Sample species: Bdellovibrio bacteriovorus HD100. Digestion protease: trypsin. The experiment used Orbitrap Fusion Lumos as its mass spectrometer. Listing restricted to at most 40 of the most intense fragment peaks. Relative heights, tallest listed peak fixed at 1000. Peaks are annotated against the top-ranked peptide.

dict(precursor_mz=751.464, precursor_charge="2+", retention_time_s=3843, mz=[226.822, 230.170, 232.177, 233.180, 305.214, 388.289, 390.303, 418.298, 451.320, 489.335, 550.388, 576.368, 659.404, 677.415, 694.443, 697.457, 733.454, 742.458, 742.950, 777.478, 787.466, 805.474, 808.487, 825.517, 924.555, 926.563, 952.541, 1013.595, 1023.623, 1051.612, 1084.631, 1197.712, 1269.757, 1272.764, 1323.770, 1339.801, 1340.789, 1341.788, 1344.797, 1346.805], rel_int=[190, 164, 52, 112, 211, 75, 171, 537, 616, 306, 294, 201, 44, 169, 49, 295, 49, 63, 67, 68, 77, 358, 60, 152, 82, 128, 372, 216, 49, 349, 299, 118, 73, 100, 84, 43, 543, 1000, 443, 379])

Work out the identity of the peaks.
451.32 (y1), 550.39 (y2), 697.46 (y3), 825.52 (y4), 926.56 (y5), 1013.60 (y6), 1084.63 (y7), 418.30 (b1), 489.34 (b2), 576.37 (b3), 677.42 (b4), 805.47 (b5), 952.54 (b6), 1051.61 (b7), 808.49 (y4-NH3), 659.40 (b4-H2O), 787.47 (b5-H2O), 390.30 (a1), 777.48 (a5), 742.46 (parent-H2O²⁺), 742.95 (parent-NH3²⁺), 305.21 (intact tag)

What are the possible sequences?
[TMTpro]-LASTQFVK[TMTpro] (secure, 99%)

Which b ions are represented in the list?
b1, b2, b3, b4, b5, b6 and b7.

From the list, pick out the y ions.
y1, y2, y3, y4, y5, y6 and y7.

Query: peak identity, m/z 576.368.
The ion b3 gives the peak at m/z 576.368; it corresponds to the first 3 residues (LAS), charge 1+.

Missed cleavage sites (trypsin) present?
No, none.